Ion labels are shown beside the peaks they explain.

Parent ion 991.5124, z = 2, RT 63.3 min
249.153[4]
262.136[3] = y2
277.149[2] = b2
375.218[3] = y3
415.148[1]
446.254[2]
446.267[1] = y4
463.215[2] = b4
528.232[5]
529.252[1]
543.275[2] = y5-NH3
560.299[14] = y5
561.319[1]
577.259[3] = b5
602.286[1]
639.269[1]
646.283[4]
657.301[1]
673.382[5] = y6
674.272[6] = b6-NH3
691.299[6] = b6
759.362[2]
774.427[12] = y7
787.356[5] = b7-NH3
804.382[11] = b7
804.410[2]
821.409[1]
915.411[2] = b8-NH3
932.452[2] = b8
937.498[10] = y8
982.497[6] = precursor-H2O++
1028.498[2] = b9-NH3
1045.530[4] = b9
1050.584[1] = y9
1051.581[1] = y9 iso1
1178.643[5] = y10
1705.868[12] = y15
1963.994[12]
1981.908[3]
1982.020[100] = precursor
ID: YIADNNIQLYTINAIDK (99%)
Elemental formula: C89H140N22O29; Theoretical neutral mass: 1981.0157 Da; Error: -2.7 ppm; Matched intensity: 84%; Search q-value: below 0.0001; Order not fixed by the main ion series: Y1-I2, A3-D4, D16-K17

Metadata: The peptides result from digestion with trypsin.